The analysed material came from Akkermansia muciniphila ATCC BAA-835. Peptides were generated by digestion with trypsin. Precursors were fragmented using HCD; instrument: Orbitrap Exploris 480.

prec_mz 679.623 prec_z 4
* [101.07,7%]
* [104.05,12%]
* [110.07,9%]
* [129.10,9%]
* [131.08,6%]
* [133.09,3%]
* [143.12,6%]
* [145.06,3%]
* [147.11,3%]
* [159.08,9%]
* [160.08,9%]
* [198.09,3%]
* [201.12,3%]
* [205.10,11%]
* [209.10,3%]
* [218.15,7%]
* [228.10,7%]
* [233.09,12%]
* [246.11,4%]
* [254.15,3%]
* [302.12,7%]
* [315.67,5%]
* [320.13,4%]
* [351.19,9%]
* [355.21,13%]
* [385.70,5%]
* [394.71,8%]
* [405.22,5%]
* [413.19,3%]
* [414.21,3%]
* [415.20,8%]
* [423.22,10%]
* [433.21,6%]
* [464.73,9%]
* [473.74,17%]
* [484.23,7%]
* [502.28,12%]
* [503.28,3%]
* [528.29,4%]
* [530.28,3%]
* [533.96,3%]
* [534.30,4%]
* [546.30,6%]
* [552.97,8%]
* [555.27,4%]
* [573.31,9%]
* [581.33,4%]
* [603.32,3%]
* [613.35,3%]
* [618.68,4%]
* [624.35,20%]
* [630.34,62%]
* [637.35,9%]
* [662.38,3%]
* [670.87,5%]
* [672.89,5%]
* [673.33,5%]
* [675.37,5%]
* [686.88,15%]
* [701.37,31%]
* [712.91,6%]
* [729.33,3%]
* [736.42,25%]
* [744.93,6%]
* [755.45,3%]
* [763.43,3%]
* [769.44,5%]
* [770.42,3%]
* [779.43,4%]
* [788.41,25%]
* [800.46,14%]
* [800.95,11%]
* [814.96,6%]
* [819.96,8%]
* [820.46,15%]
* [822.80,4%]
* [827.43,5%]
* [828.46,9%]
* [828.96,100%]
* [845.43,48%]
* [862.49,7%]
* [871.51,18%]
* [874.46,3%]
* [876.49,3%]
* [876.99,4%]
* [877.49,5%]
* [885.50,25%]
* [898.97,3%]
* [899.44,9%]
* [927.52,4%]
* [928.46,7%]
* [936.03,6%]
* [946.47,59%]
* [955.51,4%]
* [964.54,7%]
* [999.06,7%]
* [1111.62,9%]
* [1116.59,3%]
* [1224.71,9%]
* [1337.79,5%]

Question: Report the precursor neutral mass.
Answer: With 1.00728 as the proton mass, (m/z − 1.00728) × 4 = 2714.463 Da.

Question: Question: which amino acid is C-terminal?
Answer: K, that is, lysine.

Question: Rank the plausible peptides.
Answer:
  MTSLIDKNTRLVVQGITGSAGAFHAK (prob. 0.99)

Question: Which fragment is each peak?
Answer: 147.11 -> y(1); 218.15 -> y(2); 355.21 -> y(3); 502.28 -> y(4); 573.31 -> y(5); 630.34 -> y(6); 315.67 -> y(6)^2+; 701.37 -> y(7); 351.19 -> y(7)^2+; 788.41 -> y(8); 394.71 -> y(8)^2+; 845.43 -> y(9); 423.22 -> y(9)^2+; 946.47 -> y(10); 473.74 -> y(10)^2+; 530.28 -> y(11)^2+; 828.46 -> y(24)^3+; 233.09 -> b(2); 320.13 -> b(3); 433.21 -> b(4); 546.30 -> b(5); 637.35 -> b(11)^2+; 686.88 -> b(12)^2+; 736.42 -> b(13)^2+; 533.96 -> b(14)^3+; 828.96 -> b(15)^2+; 552.97 -> b(15)^3+; 885.50 -> b(16)^2+; 936.03 -> b(17)^2+; 624.35 -> b(17)^3+; 964.54 -> b(18)^2+; 129.10 -> y(1)-H2O; 201.12 -> y(2)-NH3; 385.70 -> y(8)-H2O^2+; 414.21 -> y(9)-H2O^2+; 928.46 -> y(10)-H2O; 464.73 -> y(10)-H2O^2+; 302.12 -> b(3)-H2O; 415.20 -> b(4)-H2O; 528.29 -> b(5)-H2O; 819.96 -> b(15)-H2O^2+; 876.49 -> b(16)-H2O^2+; 876.99 -> b(16)-NH3^2+; 999.06 -> b(19)-H2O^2+; 205.10 -> a(2); 405.22 -> a(4); 675.37 -> prec-NH3^4+; 131.08 -> internal-TG-CO; 145.06 -> internal-GS; 159.08 -> internal-TG; 209.10 -> internal-HA; 228.10 -> internal-TGS-H2O; 246.11 -> internal-TGS; 413.19 -> internal-GAFH; 101.07 -> immonium Q; 104.05 -> immonium M; 110.07 -> immonium H; 534.30 -> b(14)^3+ isotope; 820.46 -> b(15)-H2O^2+ isotope; 877.49 -> b(16)-NH3^2+ isotope